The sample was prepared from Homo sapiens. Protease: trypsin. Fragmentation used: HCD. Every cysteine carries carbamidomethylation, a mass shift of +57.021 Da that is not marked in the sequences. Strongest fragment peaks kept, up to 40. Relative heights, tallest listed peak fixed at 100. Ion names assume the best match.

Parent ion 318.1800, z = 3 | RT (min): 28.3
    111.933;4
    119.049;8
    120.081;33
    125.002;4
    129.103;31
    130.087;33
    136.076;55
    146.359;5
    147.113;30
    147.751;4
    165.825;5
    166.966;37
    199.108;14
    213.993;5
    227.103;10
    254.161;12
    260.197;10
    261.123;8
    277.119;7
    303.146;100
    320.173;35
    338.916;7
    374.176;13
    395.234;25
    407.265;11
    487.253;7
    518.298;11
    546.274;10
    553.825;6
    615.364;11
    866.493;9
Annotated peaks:
imm. F: 120.08
y1-H2O: 129.10
y1-NH3: 130.09
imm. Y: 136.08
y1: 147.11
int(PE-CO): 199.11
int(PE): 227.10
int(RP): 254.16
y2: 260.20
int(EF): 277.12
b2-NH3: 303.15
b2: 320.17
y6++: 395.23
y3: 407.27
int(PEFL): 487.25
y4-H2O: 518.30
b4: 546.27
First choice: YRPEFLK
How sure: very strong
Mods: none; Chemical formula: C46H69N11O11; Theoretical neutral mass: 951.5178 Da; Explained intensity: 77%; Cleavages seen: 5 of 6; Source protein: Sedoheptulokinase (SHPK, Q9UHJ6); Protein's organism: Homo sapiens